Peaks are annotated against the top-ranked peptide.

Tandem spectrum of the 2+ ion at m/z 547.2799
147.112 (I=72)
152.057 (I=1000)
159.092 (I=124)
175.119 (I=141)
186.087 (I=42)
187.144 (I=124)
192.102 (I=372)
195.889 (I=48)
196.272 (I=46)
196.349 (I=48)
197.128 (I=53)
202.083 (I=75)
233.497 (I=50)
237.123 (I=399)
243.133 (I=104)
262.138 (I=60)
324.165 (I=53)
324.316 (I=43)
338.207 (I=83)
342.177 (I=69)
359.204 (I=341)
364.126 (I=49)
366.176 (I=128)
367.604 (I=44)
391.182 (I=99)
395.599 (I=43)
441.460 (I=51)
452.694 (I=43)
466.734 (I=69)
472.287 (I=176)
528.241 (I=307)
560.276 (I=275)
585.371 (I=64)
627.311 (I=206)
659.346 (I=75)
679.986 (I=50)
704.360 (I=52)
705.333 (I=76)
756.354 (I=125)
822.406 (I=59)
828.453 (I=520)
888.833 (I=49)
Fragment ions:
147.112  y1
197.128  a2
262.138  y2
338.207  b3
391.182  y3
528.241  y4
627.311  y5
756.354  y6
Proposed peptides:
1) (pyro)-QLIEVHEDK: high
Modifications: cyclisation to pyroglutamate on the N-terminus
Theoretical neutral mass: 1092.5451 Da
Precursor error: +0.1 ppm
Bonds covered: 6 of 8
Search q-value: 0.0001
Observed mass: 1092.545 Da
Residues the ladder does not order: Q1-I3

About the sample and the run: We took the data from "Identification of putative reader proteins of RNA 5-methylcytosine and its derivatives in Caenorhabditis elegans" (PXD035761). Source species: Caenorhabditis elegans. The sample: material: whole worm lysate, RNA bait pulldown; time: gravid adult; medium: NGM plates with E. coli HB101. Proteins were subjected to digestion with trypsin. Acquired on Q Exactive. Fragment m/z values are singly charged equivalents where a charge could be assigned, and as recorded otherwise.